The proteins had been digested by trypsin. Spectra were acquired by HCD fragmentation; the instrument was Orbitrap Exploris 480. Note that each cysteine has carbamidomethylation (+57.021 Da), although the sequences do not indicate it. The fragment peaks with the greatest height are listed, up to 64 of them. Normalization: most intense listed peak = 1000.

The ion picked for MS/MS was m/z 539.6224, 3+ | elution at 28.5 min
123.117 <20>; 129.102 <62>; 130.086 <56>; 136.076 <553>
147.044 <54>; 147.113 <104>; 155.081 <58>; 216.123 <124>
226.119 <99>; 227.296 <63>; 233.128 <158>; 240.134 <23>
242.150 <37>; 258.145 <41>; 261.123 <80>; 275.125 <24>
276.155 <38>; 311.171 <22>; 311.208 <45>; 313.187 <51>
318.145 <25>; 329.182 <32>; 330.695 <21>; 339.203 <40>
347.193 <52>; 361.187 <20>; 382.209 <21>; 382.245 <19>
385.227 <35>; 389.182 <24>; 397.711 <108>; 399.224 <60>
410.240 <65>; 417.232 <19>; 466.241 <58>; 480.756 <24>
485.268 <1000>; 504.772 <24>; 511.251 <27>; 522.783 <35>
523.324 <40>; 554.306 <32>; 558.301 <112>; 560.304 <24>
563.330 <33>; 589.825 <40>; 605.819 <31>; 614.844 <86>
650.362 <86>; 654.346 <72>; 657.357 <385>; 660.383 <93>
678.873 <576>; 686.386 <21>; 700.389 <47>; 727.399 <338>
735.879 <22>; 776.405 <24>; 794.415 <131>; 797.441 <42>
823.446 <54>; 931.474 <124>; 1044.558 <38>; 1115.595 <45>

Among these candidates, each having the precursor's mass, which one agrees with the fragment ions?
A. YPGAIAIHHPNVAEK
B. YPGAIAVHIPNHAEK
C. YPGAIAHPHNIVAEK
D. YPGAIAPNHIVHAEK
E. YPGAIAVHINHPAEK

Candidate A: YPGAIAIHHPNVAEK.

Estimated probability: 99%
What each peak is: 147.11 = y1, 276.16 = y2, 347.19 = y3, 560.30 = y5, 657.36 = y6, 329.18 = y6++, 794.42 = y7, 397.71 = y7++, 931.47 = y8, 466.24 = y8++, 1044.56 = y9, 522.78 = y9++, 1115.60 = y10, 558.30 = y10++, 614.84 = y11++, 650.36 = y12++, 678.87 = y13++, 727.40 = y14++, 485.27 = y14+++, 261.12 = b2, 318.15 = b3, 389.18 = b4, 686.39 = b7, 823.45 = b8, 480.76 = b9++, 735.88 = b14++, 129.10 = y1-H2O, 130.09 = y1-NH3, 258.15 = y2-H2O, 776.41 = y7-H2O, 233.13 = a2, 361.19 = a4, 155.08 = internal PG, 226.12 = internal PGA, 242.15 = internal GAI, 275.13 = internal HH, 311.17 = internal PNV, 313.19 = internal GAIA, 339.20 = internal PGAI, 382.21 = internal PNVA, 410.24 = internal PGAIA, 511.25 = internal PNVAE, 523.32 = internal PGAIAI, 136.08 = Imm-Y